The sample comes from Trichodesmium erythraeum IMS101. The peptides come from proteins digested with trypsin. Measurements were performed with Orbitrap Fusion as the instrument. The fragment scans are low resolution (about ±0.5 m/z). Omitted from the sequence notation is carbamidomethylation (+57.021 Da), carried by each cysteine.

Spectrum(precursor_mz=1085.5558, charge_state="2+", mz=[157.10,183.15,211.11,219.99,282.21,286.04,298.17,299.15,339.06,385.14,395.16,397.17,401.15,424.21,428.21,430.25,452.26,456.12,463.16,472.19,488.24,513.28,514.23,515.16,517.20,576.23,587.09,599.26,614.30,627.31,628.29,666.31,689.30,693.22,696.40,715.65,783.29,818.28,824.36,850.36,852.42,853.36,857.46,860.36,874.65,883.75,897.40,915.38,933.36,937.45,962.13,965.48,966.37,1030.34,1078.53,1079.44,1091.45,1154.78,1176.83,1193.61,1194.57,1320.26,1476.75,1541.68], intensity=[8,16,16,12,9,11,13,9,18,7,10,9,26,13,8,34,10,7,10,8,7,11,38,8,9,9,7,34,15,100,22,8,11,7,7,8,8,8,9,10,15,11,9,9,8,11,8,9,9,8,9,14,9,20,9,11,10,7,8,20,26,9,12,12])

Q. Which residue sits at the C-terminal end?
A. The residue is asparagine (N).

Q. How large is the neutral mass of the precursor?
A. 2169.097 Da = 2 × (m/z − 1.00728).

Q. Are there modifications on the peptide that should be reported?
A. Yes, oxidation on M11.

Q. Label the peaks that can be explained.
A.
m/z 219.99: y2 +SN
m/z 430.25: y4 +PI
m/z 517.20: y5 +S
m/z 286.04: b2 +RE
m/z 401.15: b3 +D
m/z 514.23: b4 +L
m/z 627.31: b5 +I
m/z 852.42: b7 +PQ
m/z 965.48: b8 +I
m/z 1078.53: b9 +L
m/z 1193.61: b10 +D
m/z 599.26: a5
m/z 696.40: a6
m/z 824.36: a7
m/z 937.45: a8
m/z 515.16: b4+i
m/z 628.29: b5+i
m/z 966.37: b8+i

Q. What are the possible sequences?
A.
1. REDLIPQILDM[Oxidation]AEISPISN	0.99

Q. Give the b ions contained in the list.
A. b2, b3, b4, b5, b7, b8, b9 and b10.

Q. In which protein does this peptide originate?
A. Methylenetetrahydrofolate reductase (Tery_4692, Q10VR8), residues 278 to 296.

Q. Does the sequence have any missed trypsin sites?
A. 1, located after R1.

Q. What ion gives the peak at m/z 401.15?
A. The ion observed at m/z 401.15 is b3. It represents the first 3 residues (RED), charge 1+.